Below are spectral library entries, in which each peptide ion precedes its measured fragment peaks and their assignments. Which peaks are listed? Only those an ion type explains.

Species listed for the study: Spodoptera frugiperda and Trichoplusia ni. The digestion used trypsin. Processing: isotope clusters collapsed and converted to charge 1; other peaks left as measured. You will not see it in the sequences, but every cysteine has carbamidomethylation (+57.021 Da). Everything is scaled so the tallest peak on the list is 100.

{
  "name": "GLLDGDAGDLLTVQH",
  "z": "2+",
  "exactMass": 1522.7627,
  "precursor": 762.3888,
  "msms": [[110.072, 71, "imm H"], [143.118, 100, "a2"], [156.077, 79, "y1"], [171.113, 74, "b2"], [244.093, 16, "internal GDA"], [266.124, 23, "y2-18"], [267.109, 51, "y2-17"], [284.136, 28, "y2"], [286.139, 41, "internal LDG"], [288.084, 16, "internal DGD"], [366.182, 13, "y3-17"], [383.202, 19, "y3"], [399.225, 13, "b4"], [484.255, 40, "y4"], [597.338, 21, "y5"], [725.368, 16, "y14-17(2+)"], [825.442, 15, "y7"], [882.469, 20, "y8"], [953.505, 12, "y9"], [1040.516, 34, "b11"], [1240.594, 17, "y12"]]
}
Conf.: confident, 99%

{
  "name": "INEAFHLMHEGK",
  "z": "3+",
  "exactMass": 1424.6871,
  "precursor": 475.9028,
  "msms": [[110.072, 100, "imm H"], [120.081, 83, "imm F"], [129.102, 72, "y1-18"], [130.087, 24, "y1-17"], [147.113, 36, "y1"], [186.124, 17, "y2-18"], [204.134, 53, "y2"], [211.108, 8, "b2-17"], [228.135, 11, "b2"], [315.130, 20, "internal NEA"], [315.166, 30, "y3-18"], [333.177, 21, "y3"], [356.172, 8, "internal AFH"], [382.190, 13, "internal HLM"], [398.149, 8, "internal MHE"], [470.237, 24, "y4"], [601.275, 21, "y5"], [712.339, 8, "b6"], [714.359, 25, "y6"], [833.408, 9, "y7-18"], [851.421, 41, "y7"], [998.489, 18, "y8"], [1294.591, 9, "y11-18"]]
}
Conf.: confident, 99%

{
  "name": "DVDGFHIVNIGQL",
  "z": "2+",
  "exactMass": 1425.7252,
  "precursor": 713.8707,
  "msms": [[110.072, 50, "imm H"], [120.081, 38, "imm F"], [132.102, 17, "y1"], [143.118, 7, "internal IG-28"], [171.113, 11, "internal IG"], [186.087, 65, "internal GQ"], [187.108, 90, "a2"], [200.139, 23, "internal NI-28"], [215.103, 23, "b2"], [228.134, 29, "internal NI"], [242.150, 47, "y2-18"], [243.133, 69, "y2-17"], [251.150, 13, "internal HI"], [260.159, 15, "y2"], [299.172, 10, "y3-18"], [300.155, 31, "y3-17"], [317.182, 7, "y3"], [342.155, 16, "internal GFH"], [455.241, 8, "internal GFHI"], [457.185, 12, "internal DGFH"], [464.263, 9, "internal HIVN"], [643.284, 25, "a6"], [671.277, 98, "b6"], [756.369, 23, "a7"], [784.364, 77, "b7"], [883.431, 19, "b8"], [969.478, 14, "a9"], [997.472, 100, "b9"], [1110.559, 15, "b10"]]
}
Conf.: confident, 99%